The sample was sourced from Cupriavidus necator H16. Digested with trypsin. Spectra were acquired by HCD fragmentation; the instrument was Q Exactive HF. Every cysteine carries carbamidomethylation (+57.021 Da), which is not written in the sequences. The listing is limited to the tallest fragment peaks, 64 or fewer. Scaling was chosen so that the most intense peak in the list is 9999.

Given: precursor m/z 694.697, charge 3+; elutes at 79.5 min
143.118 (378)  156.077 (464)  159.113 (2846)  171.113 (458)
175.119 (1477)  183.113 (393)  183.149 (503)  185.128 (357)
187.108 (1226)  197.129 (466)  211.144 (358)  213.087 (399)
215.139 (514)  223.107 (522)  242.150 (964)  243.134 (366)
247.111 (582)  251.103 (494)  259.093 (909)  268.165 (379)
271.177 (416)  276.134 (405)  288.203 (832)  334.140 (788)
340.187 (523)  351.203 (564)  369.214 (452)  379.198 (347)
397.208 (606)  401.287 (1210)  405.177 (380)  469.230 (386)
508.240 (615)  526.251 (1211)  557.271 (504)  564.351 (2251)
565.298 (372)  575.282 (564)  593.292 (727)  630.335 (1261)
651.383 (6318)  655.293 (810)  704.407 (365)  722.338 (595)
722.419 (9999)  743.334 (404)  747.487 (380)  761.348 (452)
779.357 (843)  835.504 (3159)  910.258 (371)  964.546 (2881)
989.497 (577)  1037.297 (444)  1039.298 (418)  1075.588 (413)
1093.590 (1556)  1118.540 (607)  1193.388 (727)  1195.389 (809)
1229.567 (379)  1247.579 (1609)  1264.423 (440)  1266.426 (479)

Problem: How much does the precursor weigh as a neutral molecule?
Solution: With 1.00728 as the proton mass, (m/z − 1.00728) × 3 = 2081.069 Da.

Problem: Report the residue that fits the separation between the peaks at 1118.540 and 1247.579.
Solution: The difference is 129.039, which corresponds to glutamate (E), residue mass 129.043.

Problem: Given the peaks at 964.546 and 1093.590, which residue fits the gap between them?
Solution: The two peaks differ by 129.044; this matches glutamate (E), residue mass 129.043.

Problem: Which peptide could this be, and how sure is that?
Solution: {"YSTAGIEGPLEEIASYILR": 0.99}

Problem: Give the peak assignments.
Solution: 722.419 [y6], 651.383 [y5], 835.504 [y7], 964.546 [y8], 564.351 [y4], 1247.579 [b12], 1093.590 [y9], 175.119 [y1], 401.287 [y3], 242.150 [internal AGI], 259.093 [internal EE], 779.357 [b8], 288.203 [y2], 334.140 [b3-H2O], 593.292 [b6], 1118.540 [b11], 397.208 [internal IEGP], 722.338 [b7], 989.497 [b10], 575.282 [b6-H2O], 340.187 [internal PLE], 223.107 [a2], 215.139 [internal IE-CO], 183.149 [internal PL-CO], 251.103 [b2], 171.113 [internal GI], 761.348 [b8-H2O], 271.177 [y2-NH3], 1075.588 [y9-H2O], 469.230 [internal PLEE], 405.177 [b4-H2O], 1229.567 [b12-H2O], 268.165 [internal GPL], 143.118 [internal GI-CO], 565.298 [a6], 243.134 [internal IE], 704.407 [y6-H2O], 211.144 [internal PL], 185.128 [internal IA]